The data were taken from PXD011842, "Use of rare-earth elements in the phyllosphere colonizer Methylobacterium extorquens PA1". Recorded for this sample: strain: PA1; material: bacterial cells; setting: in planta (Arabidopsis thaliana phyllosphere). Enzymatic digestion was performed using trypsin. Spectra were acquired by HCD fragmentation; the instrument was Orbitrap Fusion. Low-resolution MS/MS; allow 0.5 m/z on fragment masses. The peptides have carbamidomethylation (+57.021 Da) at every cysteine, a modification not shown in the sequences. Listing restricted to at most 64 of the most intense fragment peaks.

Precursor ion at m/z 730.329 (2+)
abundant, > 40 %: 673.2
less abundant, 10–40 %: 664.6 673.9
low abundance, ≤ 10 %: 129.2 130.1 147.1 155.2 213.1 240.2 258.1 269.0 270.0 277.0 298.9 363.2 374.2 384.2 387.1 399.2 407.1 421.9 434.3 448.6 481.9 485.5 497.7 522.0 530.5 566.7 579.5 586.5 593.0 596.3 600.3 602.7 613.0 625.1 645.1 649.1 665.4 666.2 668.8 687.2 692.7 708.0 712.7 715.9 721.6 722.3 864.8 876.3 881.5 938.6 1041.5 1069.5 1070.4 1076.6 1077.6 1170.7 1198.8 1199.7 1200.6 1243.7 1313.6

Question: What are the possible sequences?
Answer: {"DPGNPDRETAMEK": "99%"}

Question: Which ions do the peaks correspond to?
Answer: 129.2 y(1)-H2O, 147.1 y(1), 213.1 b(2), 258.1 y(2)-H2O, 384.2 b(4), 596.3 b(6), 673.2 y(12) 2+, 881.5 b(8), 1076.6 y(9)

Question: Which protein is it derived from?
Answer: Uncharacterized protein (BK022_00405, A0A1S1PAR9), residues 60 to 72.